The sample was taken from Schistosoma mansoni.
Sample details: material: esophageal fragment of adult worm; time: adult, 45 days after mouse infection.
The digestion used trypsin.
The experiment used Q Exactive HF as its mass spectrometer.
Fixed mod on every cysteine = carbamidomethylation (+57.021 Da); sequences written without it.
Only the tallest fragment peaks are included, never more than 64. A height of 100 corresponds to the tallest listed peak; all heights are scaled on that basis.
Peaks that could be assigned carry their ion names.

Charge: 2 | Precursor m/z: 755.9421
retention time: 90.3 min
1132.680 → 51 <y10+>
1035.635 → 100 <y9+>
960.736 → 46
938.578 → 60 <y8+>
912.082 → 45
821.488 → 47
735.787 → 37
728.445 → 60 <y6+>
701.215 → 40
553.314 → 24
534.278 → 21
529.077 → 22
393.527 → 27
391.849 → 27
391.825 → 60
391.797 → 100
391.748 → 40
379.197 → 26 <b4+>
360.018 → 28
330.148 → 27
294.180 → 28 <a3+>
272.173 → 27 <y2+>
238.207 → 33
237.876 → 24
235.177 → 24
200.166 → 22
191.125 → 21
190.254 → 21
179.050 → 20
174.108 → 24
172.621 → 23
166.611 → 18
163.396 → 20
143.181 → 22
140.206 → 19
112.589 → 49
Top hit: (-17.03)-QPLGPPPLPVFLPR, probability 90%
Modifications: cyclisation to pyroglutamate on the N-terminus; Backbone bonds with an ion: 5 of 13; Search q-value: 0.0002